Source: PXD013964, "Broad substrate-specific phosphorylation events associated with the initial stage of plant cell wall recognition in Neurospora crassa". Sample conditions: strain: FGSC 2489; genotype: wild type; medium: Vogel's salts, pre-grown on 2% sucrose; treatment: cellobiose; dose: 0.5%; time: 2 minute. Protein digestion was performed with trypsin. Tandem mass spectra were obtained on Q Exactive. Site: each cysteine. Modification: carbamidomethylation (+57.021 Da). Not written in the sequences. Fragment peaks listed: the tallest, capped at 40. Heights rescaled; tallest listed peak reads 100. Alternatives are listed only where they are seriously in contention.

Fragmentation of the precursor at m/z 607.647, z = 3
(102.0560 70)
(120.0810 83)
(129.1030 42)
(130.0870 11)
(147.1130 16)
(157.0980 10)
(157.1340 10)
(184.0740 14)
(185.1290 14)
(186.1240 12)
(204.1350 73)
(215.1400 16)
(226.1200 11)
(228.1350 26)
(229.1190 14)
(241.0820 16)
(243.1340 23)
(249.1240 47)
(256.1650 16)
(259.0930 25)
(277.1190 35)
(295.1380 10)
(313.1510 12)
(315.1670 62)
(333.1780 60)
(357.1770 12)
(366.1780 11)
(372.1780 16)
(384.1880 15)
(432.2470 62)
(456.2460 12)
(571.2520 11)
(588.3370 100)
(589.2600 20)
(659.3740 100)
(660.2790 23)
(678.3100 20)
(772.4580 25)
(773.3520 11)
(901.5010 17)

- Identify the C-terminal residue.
  Lysine, i.e. K.

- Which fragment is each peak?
  147.1130 [y1], 204.1350 [y2], 333.1780 [y3], 432.2470 [y4], 588.3370 [y6], 659.3740 [y7], 772.4580 [y8], 901.5010 [y9], 277.1190 [b2], 678.3100 [b7], 129.1030 [y1-H2O], 130.0870 [y1-NH3], 186.1240 [y2-H2O], 315.1670 [y3-H2O], 589.2600 [b6-H2O], 249.1240 [a2], 157.0980 [internal-GV], 157.1340 [internal-AL-CO], 185.1290 [internal-AL], 215.1400 [internal-LE-CO], 228.1350 [internal-AGV], 229.1190 [internal-VE], 241.0820 [internal-EE-H2O], 243.1340 [internal-LE], 256.1650 [internal-GVV], 259.0930 [internal-EE], 372.1780 [internal-LEE], 102.0560 [imm E], 120.0810 [imm F]

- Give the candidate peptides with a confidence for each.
  FESAATALEEIAGVVEGK, probability 0.99